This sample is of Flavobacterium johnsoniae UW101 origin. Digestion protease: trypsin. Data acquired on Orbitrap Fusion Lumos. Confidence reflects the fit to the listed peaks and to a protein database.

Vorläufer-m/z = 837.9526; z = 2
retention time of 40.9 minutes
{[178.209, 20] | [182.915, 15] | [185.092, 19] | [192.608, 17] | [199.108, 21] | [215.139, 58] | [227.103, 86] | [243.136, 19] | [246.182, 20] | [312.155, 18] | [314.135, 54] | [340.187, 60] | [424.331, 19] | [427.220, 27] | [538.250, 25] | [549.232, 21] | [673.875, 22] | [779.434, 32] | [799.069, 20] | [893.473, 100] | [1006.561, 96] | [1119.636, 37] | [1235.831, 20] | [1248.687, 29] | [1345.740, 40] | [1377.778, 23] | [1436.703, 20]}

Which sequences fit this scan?
EISPEIINGVDYVVK
Assignment confidence: very strong, 99%

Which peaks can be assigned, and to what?
- 246.182: y2
- 779.434: y7
- 893.473: y8
- 1006.561: y9
- 1119.636: y10
- 1248.687: y11
- 1345.740: y12
- 243.136: b2
- 427.220: b4
- 312.155: b3-H2O
- 538.250: b5-H2O
- 215.139: a2
- 185.092: internal SP
- 199.108: internal PE-CO
- 227.103: internal PE
- 314.135: internal SPE
- 340.187: internal PEI